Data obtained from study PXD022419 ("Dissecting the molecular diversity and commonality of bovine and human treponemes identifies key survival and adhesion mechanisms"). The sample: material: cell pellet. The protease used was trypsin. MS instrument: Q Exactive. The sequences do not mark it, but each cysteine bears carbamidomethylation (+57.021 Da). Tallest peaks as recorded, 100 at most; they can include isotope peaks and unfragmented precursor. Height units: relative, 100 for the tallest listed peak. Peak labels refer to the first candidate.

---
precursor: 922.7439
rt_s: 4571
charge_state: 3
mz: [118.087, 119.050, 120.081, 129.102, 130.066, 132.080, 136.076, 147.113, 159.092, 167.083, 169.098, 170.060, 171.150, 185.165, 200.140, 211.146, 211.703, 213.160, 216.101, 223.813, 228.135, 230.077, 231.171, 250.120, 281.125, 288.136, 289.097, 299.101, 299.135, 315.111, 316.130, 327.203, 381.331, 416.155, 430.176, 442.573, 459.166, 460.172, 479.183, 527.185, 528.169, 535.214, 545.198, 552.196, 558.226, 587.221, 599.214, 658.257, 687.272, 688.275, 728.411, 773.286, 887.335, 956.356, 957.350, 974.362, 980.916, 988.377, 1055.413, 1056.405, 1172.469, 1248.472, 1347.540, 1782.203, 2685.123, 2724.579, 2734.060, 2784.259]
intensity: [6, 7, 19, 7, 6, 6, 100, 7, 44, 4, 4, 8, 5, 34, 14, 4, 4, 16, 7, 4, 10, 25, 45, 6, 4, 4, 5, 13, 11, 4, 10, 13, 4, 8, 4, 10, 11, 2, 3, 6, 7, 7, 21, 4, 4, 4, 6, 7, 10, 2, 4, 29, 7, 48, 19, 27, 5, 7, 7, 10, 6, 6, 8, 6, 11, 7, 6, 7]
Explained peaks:
118.087,y1
136.076,Imm-Y
159.092,Imm-W
213.160,y2-H2O
231.171,y2
281.125,internal-PSN-H2O
288.136,a2
289.097,internal-CGA
299.135,internal-PSN
316.130,b2
416.155,internal-NDW
430.176,b3
459.166,internal-PSNC
460.172,internal-PSNC iso1
527.185,b4-H2O
528.169,b4-NH3
545.198,b4
587.221,internal-PSNCGA
988.377,b8
1248.472,b10-NH3
1347.540,b11-NH3
Peptide: WENDWAADNYVPSNCGAADNSVVIV
ID confidence: probable, 90%
Mods: only the fixed ones
Calculated monoisotopic mass: 2765.2028 Da
Mass error: +2.6 ppm
Intensity explained: 41%
Bond coverage: 6 of 24
Protein: Glycoside hydrolase (FUT82_05255, A0A0B7GQ98)
Protein positions: 77-101
Residues whose order the peaks leave open: W1-E2, W5-D8, N9-V23